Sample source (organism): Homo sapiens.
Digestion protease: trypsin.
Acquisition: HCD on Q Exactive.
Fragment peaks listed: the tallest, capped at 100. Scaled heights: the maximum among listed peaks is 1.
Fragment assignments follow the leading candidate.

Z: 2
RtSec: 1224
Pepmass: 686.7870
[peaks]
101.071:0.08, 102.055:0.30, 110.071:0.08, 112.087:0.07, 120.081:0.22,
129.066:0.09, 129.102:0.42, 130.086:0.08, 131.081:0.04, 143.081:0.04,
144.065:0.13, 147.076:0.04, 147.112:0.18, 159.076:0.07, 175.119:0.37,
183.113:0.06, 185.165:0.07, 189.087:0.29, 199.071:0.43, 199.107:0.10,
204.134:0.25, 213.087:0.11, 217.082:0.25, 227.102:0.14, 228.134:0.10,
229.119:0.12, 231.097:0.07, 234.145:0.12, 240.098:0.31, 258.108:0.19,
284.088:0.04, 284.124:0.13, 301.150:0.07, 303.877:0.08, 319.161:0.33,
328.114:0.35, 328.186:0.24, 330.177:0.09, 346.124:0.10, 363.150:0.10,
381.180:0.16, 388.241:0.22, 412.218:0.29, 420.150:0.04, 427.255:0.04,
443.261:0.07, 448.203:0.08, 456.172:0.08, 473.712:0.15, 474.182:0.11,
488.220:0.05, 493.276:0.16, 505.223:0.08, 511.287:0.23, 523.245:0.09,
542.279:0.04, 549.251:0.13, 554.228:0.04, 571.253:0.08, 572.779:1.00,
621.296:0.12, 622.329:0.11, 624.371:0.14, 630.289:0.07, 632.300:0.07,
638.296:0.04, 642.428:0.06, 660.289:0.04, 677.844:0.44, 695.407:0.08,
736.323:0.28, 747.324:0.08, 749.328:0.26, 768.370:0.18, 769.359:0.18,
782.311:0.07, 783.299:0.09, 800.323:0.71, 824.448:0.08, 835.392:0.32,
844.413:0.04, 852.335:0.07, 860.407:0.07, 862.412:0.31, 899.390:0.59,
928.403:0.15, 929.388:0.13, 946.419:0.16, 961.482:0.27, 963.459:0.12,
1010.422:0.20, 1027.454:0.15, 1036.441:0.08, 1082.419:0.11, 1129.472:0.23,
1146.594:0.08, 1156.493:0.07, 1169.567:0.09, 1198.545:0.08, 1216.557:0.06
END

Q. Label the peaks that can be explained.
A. 147.11 -> y1 +K, 234.15 -> y2 +S, 381.18 -> y3 +M(+15.99), 571.25 -> y4 +W(+3.99), 800.32 -> y6 +DN, 899.39 -> y7 +V, 1027.45 -> y8 +Q, 1156.49 -> y9 +E, 217.08 -> b2 +DT, 346.12 -> b3 +E, 474.18 -> b4 +Q, 129.10 -> y1-H2O, 130.09 -> y1-NH3, 554.23 -> y4-NH3, 621.30 -> y5-CH4SO, 736.32 -> y6-CH4SO, 782.31 -> y6-H2O, 783.30 -> y6-NH3, 835.39 -> y7-CH4SO, 1010.42 -> y8-NH3, 505.22 -> y8-H2O(2+), 199.07 -> b2-H2O, 328.11 -> b3-H2O, 456.17 -> b4-H2O, 189.09 -> a2, 420.15 -> internal DNW(+3.99), 101.07 -> imm Q, 102.06 -> imm E

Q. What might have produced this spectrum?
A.
1. DTEQVDNW(+3.99)M(+15.99)SK (0.90)

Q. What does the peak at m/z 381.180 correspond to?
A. The ion y3 gives the peak at m/z 381.180; it corresponds to the last 3 residues (MSK), charge 1+.